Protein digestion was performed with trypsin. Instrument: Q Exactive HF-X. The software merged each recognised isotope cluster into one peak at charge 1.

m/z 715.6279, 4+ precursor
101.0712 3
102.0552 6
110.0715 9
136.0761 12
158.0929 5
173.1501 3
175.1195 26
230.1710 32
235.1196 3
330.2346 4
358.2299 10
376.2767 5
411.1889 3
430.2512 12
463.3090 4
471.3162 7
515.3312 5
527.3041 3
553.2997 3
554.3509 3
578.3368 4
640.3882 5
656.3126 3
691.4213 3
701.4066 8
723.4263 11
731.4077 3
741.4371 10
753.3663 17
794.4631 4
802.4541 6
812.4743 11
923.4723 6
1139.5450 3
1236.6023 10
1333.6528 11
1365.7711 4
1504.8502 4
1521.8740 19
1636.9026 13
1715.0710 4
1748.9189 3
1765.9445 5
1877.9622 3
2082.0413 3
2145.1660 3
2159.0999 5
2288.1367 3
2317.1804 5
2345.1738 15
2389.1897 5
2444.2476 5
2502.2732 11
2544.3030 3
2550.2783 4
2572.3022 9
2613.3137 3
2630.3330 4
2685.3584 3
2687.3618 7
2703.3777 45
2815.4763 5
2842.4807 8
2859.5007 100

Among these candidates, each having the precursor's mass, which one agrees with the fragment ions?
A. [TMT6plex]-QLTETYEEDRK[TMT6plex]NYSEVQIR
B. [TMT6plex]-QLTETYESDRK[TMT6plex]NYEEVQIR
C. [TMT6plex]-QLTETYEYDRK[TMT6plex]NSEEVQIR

[TMT6plex]-QLTETYEEDRK[TMT6plex]NYSEVQIR, candidate A. Count the b and y ions that match: 18 for A, 15 for B and 15 for C.

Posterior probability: 0.99
What each peak is: y1 = 175.1195, y4 = 515.3312, y6 = 731.4077, y9 = 1365.7711, y10 = 1521.8740, y11 = 1636.9026, y12 = 1765.9445, y15 = 2159.0999, y16 = 2288.1367, y17 = 2389.1897, y18 = 2502.2732, b1 = 358.2299, b2 = 471.3162, b4 = 701.4066, b5 = 802.4541, b15 = 2345.1738, b16 = 2444.2476, b17 = 2572.3022, y1-NH3 = 158.0929, y10-NH3 = 1504.8502, y12-NH3 = 1748.9189, y13-NH3 = 1877.9622, b3-H2O = 554.3509, a1 = 330.2346, a15 = 2317.1804, a17 = 2544.3030, precursor = 2859.5007, immonium Q = 101.0712, immonium E = 102.0552, immonium Y = 136.0761, tag ion = 230.1710